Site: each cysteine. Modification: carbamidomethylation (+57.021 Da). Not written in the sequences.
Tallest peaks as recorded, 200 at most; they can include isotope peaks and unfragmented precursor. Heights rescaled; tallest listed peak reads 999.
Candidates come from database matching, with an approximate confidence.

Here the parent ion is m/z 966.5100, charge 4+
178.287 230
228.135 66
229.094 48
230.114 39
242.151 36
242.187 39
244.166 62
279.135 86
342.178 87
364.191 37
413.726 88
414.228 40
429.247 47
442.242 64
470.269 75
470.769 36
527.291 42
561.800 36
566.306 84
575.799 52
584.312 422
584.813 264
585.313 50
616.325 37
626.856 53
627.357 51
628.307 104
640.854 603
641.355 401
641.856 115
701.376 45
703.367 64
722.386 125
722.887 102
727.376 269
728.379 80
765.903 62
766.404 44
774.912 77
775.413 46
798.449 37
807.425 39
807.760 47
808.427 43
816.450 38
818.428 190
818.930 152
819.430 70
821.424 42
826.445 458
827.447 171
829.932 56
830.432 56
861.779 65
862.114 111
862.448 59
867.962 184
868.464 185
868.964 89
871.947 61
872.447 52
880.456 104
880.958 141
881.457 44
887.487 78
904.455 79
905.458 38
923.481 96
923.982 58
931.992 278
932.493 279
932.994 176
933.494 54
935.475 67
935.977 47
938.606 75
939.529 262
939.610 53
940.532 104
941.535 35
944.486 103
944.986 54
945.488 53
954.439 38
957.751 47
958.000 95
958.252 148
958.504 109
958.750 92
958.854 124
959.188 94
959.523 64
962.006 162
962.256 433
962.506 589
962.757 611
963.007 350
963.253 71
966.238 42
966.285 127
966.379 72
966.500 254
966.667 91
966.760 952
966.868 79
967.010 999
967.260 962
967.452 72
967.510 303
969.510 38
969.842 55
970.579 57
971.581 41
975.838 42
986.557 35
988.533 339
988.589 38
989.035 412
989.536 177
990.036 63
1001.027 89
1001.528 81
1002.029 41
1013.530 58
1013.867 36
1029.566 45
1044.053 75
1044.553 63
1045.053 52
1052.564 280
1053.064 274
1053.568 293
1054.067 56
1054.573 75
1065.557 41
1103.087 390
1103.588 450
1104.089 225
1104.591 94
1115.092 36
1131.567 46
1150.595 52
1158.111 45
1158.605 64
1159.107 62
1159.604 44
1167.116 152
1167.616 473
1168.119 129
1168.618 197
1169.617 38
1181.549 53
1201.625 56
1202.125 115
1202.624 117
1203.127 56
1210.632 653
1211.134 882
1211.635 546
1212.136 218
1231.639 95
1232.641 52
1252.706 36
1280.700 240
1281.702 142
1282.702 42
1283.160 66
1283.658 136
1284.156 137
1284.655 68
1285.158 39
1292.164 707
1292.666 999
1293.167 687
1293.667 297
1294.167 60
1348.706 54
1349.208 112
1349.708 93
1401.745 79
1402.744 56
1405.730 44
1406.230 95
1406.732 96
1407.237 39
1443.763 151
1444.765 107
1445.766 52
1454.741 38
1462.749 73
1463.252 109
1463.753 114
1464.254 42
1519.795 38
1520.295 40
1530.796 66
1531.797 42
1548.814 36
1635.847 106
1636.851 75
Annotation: 244.166 = y2+, 429.247 = y4+, 566.306 = y5+, 703.367 = y6+, 816.450 = y7+, 887.487 = y8+, 986.557 = y9+, 1231.639 = y11+, 616.325 = y11++, 1401.745 = y13+, 701.376 = y13++, 1548.814 = y14+, 774.912 = y14++, 1635.847 = y15+, 818.428 = y15++, 867.962 = y16++, 931.992 = y17++, 988.533 = y18++, 1052.564 = y19++, 1103.087 = y20++, 1167.116 = y21++, 1210.632 = y22++, 807.425 = y22+++, 1292.164 = y23++, 861.779 = y23+++, 1348.706 = y24++, 1405.730 = y25++, 1462.749 = y26++, 442.242 = b4+, 628.307 = b6+, 727.376 = b7+, 364.191 = b7++, 826.445 = b8+, 413.726 = b8++, 939.529 = b9+, 470.269 = b9++, 527.291 = b10++, 1167.616 = b11+, 584.312 = b11++, 1280.700 = b12+, 640.854 = b12++, 1443.763 = b13+, 722.386 = b13++, 1530.796 = b14+, 765.903 = b14++, 829.932 = b15++, 880.456 = b16++, 944.486 = b17++, 1001.027 = b18++, 1158.111 = b21++, 923.481 = y17-NH3++, 1044.053 = y19-NH3++, 1201.625 = y22-H2O++, 1202.125 = y22-NH3++, 1283.160 = y23-H2O++, 1283.658 = y23-NH3++, 808.427 = b8-H2O+, 1150.595 = b11-NH3+, 575.799 = b11-NH3++, 821.424 = b15-NH3++, 871.947 = b16-NH3++, 935.475 = b17-H2O++, 798.449 = a8+, 1252.706 = a12+, 962.006 = precursor-H2O++++, 962.256 = precursor-NH3++++, 228.135 = internal-LN, 229.094 = internal-NN, 230.114 = internal-QT, 242.151 = internal-QL, 342.178 = internal-LNN, 414.228 = b8++ iso1, 470.769 = b9++ iso1, 584.813 = b11++ iso1, 585.313 = b11++ iso2, 641.355 = b12++ iso1, 641.856 = b12++ iso2, 722.887 = b13++ iso1, 728.379 = b7+ iso1, 766.404 = b14++ iso1, 775.413 = y14++ iso1, 807.760 = y22+++ iso1, 818.930 = y15++ iso1, 819.430 = y15++ iso2, 827.447 = b8+ iso1, 830.432 = b15++ iso1, 862.114 = y23+++ iso1, 862.448 = y23+++ iso2, 868.464 = y16++ iso1, 868.964 = y16++ iso2, 872.447 = b16-NH3++ iso1, 880.958 = b16++ iso1, 881.457 = b16++ iso2, 923.982 = y17-NH3++ iso1, 932.493 = y17++ iso1, 932.994 = y17++ iso2, 933.494 = y17++ iso3, 935.977 = b17-H2O++ iso1, 940.532 = b9+ iso1, 941.535 = b9+ iso2, 944.986 = b17++ iso1, 945.488 = b17++ iso2, 962.506 = precursor-NH3++++ iso1, 962.757 = precursor-NH3++++ iso2, 963.007 = precursor-NH3++++ iso3, 989.035 = y18++ iso1, 989.536 = y18++ iso2, 990.036 = y18++ iso3, 1001.528 = b18++ iso1, 1002.029 = b18++ iso2, 1044.553 = y19-NH3++ iso1, 1045.053 = y19-NH3++ iso2, 1053.064 = y19++ iso1, 1053.568 = y19++ iso2, 1054.067 = y19++ iso3, 1103.588 = y20++ iso1, 1104.089 = y20++ iso2, 1104.591 = y20++ iso3, 1158.605 = b21++ iso1, 1159.107 = b21++ iso2, 1159.604 = b21++ iso3, 1168.618 = b11+ iso1, 1169.617 = b11+ iso2, 1202.624 = y22-NH3++ iso1, 1203.127 = y22-NH3++ iso2, 1211.134 = y22++ iso1, 1211.635 = y22++ iso2, 1212.136 = y22++ iso3, 1232.641 = y11+ iso1, 1281.702 = b12+ iso1, 1282.702 = b12+ iso2, 1284.156 = y23-NH3++ iso1, 1284.655 = y23-NH3++ iso2, 1285.158 = y23-NH3++ iso3, 1292.666 = y23++ iso1, 1293.167 = y23++ iso2, 1293.667 = y23++ iso3, 1349.208 = y24++ iso1, 1349.708 = y24++ iso2, 1402.744 = y13+ iso1, 1406.230 = y25++ iso1, 1406.732 = y25++ iso2, 1407.237 = y25++ iso3, 1444.765 = b13+ iso1, 1445.766 = b13+ iso2, 1463.252 = y26++ iso1, 1463.753 = y26++ iso2, 1464.254 = y26++ iso3, 1531.797 = b14+ iso1, 1636.851 = y15+ iso1
Candidates:
1) RDAVGEVVLNNLYSQTQLQVSFGINMVALHHGQPK, probability 0.99
Modifications: none; Calculated mass: 3861.9948 Da; Matched intensity: 78%

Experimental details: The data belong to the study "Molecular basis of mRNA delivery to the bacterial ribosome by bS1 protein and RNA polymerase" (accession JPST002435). The sample was prepared from Escherichia coli. Sample conditions: fraction: peptide SEC fraction 5. Protein digestion was performed with trypsin. Fragmentation was carried out by HCD, with Orbitrap Fusion Lumos as the instrument.